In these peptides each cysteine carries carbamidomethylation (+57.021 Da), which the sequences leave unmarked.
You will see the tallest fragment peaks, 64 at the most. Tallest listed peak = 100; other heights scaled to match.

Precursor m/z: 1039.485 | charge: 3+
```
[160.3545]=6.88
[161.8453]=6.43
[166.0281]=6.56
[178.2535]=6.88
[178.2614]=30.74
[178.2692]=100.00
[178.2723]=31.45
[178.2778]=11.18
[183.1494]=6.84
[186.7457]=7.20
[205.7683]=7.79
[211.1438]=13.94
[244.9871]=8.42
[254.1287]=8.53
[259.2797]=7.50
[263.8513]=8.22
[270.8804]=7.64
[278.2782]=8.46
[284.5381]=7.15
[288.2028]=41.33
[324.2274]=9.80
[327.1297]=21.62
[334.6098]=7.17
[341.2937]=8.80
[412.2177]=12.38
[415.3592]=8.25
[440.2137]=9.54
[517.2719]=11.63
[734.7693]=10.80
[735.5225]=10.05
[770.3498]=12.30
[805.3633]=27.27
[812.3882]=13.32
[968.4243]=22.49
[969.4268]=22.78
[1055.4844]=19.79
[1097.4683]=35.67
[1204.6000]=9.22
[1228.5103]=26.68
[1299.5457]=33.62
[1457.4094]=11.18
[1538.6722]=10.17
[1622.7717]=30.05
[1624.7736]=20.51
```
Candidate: DVPEGMQNLAPNDLPLLAMEYCQGGDLR (strong)
Cleavages seen: 9 of 27
Peaks accounted for:
288.2028: y2
324.2274: internal LPL
327.1297: internal PND
440.2137: internal PNDL
517.2719: y5
805.3633: y7
968.4243: y8
969.4268: y8 isotope
1055.4844: b10
1097.4683: y9
1228.5103: y10
1299.5457: y11
1622.7717: y14

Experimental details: Material from Homo sapiens was analysed. Crosslinking mass spectrometry was used to map how the IKKbeta kinase docks to a peptide from the disordered C-terminal region of IkBalpha that carries a YDDX motif. Monomeric IKKbeta mixed with the IkB peptide was crosslinked with either EDC or BS3, in replicates. Sample details: material: recombinant IKKbeta with IkBalpha peptide. For digestion, trypsin was used. Acquisition was done on Orbitrap Fusion Lumos.